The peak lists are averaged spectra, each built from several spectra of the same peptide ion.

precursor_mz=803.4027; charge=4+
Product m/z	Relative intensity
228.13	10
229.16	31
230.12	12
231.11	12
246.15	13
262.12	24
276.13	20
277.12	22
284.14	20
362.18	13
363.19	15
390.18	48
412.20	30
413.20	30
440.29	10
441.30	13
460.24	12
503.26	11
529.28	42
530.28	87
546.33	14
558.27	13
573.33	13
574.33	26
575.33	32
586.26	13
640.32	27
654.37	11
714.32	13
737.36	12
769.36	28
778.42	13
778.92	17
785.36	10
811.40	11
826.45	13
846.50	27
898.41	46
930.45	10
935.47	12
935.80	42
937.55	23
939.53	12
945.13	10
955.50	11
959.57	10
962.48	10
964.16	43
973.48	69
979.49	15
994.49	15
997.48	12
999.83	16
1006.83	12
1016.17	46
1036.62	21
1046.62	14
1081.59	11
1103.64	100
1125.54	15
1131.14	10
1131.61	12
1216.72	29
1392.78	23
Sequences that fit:
1. DFQLN[Deamidated]GKSIEQRPLIVMENVEEGGFFGR	50%
2. DFQLNGKSIEQRPLIVMEN[Deamidated]VEEGGFFGR	10%
3. something unlisted	40%
The site of the modification is ambiguous.
Fragment annotation (top candidate): 640.32 y6, 769.36 y7 +E, 898.41 y8 +E, 997.48 y9 +V, 362.18 y3-17, 979.49 y9-18, 558.27 b10-18^2+

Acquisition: The sample was prepared from Escherichia coli. The experiment used HCD for fragmentation.